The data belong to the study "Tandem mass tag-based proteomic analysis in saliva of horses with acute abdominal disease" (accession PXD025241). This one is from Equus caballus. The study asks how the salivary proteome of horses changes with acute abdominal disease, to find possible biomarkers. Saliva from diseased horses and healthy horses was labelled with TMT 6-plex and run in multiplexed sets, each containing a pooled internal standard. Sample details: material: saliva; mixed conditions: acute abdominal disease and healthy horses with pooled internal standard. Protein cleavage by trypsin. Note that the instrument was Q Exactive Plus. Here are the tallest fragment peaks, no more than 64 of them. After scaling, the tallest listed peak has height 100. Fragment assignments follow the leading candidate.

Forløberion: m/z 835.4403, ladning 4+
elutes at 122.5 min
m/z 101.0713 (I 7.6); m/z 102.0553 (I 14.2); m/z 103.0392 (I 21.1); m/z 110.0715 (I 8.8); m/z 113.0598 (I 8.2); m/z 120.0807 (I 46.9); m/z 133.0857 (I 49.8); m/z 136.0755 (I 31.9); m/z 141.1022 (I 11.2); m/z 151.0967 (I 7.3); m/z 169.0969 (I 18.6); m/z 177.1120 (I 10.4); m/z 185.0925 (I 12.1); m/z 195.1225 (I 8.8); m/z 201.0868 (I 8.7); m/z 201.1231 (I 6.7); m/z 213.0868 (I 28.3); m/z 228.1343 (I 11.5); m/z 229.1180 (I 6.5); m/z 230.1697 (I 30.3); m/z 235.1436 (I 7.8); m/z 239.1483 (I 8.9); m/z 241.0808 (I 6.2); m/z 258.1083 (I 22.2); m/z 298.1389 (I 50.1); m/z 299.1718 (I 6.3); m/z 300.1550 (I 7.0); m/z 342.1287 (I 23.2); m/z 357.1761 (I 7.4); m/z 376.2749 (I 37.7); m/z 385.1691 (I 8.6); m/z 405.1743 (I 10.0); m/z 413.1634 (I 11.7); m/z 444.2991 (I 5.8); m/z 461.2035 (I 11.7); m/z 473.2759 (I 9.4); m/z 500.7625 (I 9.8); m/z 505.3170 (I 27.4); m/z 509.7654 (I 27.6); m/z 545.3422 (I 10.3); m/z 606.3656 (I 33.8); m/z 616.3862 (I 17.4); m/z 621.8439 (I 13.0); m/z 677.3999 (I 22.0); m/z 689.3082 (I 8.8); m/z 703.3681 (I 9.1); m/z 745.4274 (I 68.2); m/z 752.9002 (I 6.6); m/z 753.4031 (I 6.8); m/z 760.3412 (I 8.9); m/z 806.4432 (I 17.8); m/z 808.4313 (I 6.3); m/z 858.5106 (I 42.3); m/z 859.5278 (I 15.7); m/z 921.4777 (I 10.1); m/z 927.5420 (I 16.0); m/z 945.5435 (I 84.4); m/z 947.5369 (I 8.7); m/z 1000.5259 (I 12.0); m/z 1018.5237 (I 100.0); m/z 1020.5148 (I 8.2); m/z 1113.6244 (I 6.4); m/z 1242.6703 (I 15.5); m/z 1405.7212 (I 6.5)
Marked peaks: {"y7": 1018.5237, "b7": 945.5435, "b5": 745.4274, "PAE internal": 298.1389, "F immonium": 120.0807, "b6": 858.5106, "y1": 376.2749, "y3": 606.3656, "Y immonium": 136.0755, "tag ion": 230.1697, "PD internal": 213.0868, "y7^2": 509.7654, "y2": 505.3170, "PDE internal": 342.1287, "QE internal": 258.1083, "y4": 677.3999, "PA internal": 169.0969, "y5": 806.4432, "b4": 616.3862, "b7-18": 927.5420, "b10": 1242.6703, "E immonium": 102.0553, "SP internal": 185.0925, "PAEY internal": 461.2035, "PDEA internal": 413.1634, "VQ internal": 228.1343, "PA-28 internal": 141.1022, "b3": 545.3422, "y6": 921.4777, "QEF internal": 405.1743, "y7-18^2": 500.7625, "PAEYVE internal": 689.3082, "AE internal": 201.0868, "SPAE internal": 385.1691, "Q immonium": 101.0713, "VQE internal": 357.1761, "VEA internal": 300.1550, "LS internal": 201.1231, "VE internal": 229.1180, "b9": 1113.6244, "AVQ internal": 299.1718, "b2": 444.2991}
Shortlist:
* [TMT6plex]-TITAELSPAEYVEAVQEFIPDEATEK[TMT6plex] (99%)
Mods: a TMT 6/10/11-plex tag on the N-terminus and a TMT 6/10/11-plex tag on K26 | Theoretical neutral mass: 3337.7223 Da | Mass error: +2.9 ppm | Cleavages seen: 15 of 25 | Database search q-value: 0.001 | Protein match: Secretoglobin family 2A member 2 (F6RVI6) | Observed mass: 3337.732 Da | Order not fixed by the main ion series: T1-I2, P8-A9, Y11-I19